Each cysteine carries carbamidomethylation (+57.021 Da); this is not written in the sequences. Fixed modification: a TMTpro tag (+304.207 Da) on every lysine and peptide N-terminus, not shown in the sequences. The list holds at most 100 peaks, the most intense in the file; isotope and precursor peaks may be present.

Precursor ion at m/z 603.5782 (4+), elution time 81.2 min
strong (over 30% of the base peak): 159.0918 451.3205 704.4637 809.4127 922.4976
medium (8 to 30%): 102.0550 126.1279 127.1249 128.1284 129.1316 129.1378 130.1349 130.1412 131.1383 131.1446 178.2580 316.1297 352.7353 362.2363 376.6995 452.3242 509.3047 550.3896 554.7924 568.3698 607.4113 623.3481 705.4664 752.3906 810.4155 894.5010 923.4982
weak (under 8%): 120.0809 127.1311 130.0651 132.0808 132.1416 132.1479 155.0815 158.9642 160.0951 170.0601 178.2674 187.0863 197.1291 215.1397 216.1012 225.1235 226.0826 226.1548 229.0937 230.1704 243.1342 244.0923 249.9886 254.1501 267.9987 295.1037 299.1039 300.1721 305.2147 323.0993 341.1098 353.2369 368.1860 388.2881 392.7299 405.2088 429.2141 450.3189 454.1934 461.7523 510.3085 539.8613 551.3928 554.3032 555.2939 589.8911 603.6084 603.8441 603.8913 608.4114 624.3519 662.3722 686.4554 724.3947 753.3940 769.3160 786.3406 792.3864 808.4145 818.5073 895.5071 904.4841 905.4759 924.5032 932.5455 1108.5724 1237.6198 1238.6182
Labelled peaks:
m/z 451.3205: y1
m/z 550.3896: y2
m/z 607.4113: y3
m/z 704.4637: y4
m/z 352.7353: y4^2
m/z 818.5073: y5
m/z 932.5455: y6
m/z 362.2363: b1
m/z 509.3047: b2
m/z 623.3481: b3
m/z 752.3906: b4
m/z 809.4127: b5
m/z 922.4976: b6
m/z 1108.5724: b7
m/z 1237.6198: b8
m/z 686.4554: y4-18
m/z 792.3864: b5-17
m/z 904.4841: b6-18
m/z 905.4759: b6-17
m/z 724.3947: a4
m/z 894.5010: a6
m/z 155.0815: PG internal
m/z 215.1397: EI-28 internal
m/z 225.1235: EI-18 internal
m/z 226.0826: NE-18 internal
m/z 229.0937: NN internal
m/z 243.1342: EI internal
m/z 244.0923: NE internal
m/z 254.1501: PGV internal
m/z 300.1721: LW internal
m/z 316.1297: WE internal
m/z 429.2141: LWE internal
m/z 102.0550: imm(E)
m/z 120.0809: imm(F)
m/z 159.0918: imm(W)
m/z 305.2147: tag ion
m/z 126.1279: tag reporter
m/z 127.1249: tag reporter
m/z 127.1311: tag reporter
m/z 128.1284: tag reporter
m/z 129.1316: tag reporter
m/z 129.1378: tag reporter
m/z 130.1349: tag reporter
m/z 130.1412: tag reporter
m/z 131.1383: tag reporter
m/z 131.1446: tag reporter
m/z 132.1416: tag reporter
m/z 132.1479: tag reporter
m/z 160.0951: imm(W) iso1
m/z 353.2369: y4^2 iso1
m/z 452.3242: y1 iso1
m/z 510.3085: b2 iso1
m/z 551.3928: y2 iso1
m/z 608.4114: y3 iso1
m/z 624.3519: b3 iso1
m/z 705.4664: y4 iso1
m/z 753.3940: b4 iso1
m/z 810.4155: b5 iso1
m/z 895.5071: a6 iso1
m/z 923.4982: b6 iso1
m/z 924.5032: b6 iso2
m/z 1238.6182: b8 iso1
Call: GFNEGLWEIENNPGVK (prob. 0.99)
Mods: only the fixed ones
Precursor error: +2.4 ppm
Matched intensity: 82%
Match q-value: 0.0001
Source protein: Hepatoma-derived growth factor-related protein 3 (Hdgfl3, Q9JMG7)
Measured neutral mass: 2410.284 Da

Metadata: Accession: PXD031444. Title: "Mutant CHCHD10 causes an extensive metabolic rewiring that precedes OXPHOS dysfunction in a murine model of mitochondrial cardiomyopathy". Species of origin: Mus musculus. Sample details: material: heart. Protein digestion was performed with trypsin. Precursors were fragmented using HCD; instrument: Orbitrap Fusion Lumos.